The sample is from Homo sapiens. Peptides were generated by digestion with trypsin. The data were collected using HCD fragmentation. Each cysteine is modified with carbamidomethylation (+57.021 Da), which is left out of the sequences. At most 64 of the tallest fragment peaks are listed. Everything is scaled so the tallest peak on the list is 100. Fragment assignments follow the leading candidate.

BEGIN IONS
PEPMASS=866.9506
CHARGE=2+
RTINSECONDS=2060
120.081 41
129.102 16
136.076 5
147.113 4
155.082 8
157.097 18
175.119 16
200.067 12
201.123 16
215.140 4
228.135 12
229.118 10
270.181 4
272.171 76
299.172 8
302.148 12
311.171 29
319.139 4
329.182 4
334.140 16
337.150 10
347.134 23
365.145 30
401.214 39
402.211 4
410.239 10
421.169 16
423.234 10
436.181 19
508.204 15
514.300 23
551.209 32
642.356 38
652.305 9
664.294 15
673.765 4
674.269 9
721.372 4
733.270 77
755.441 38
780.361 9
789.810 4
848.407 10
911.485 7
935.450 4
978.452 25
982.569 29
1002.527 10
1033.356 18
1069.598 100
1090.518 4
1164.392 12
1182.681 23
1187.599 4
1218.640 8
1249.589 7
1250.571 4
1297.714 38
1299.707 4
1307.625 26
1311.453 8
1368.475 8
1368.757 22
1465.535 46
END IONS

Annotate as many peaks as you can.
1069.598 [y9], 272.171 [y2], 120.081 [imm. F], 401.214 [y3], 1297.714 [y11], 755.441 [y6], 642.356 [y5], 551.209 [b5], 365.145 [b3], 982.569 [y8], 978.452 [b9], 1182.681 [y10], 347.134 [b3-H2O], 514.300 [y4], 1368.757 [y12], 436.181 [b4], 334.140 [internal-FAD], 175.119 [y1], 421.169 [internal-SFAD], 201.123 [internal-IS], 664.294 [b6], 228.135 [internal-NL], 200.067 [b2-H2O], 229.118 [internal-DI], 337.150 [a3]

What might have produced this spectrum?
[Carbamyl]-SSFADISNLLQIEPR
Chance of being right: 99%
Competing matches: none found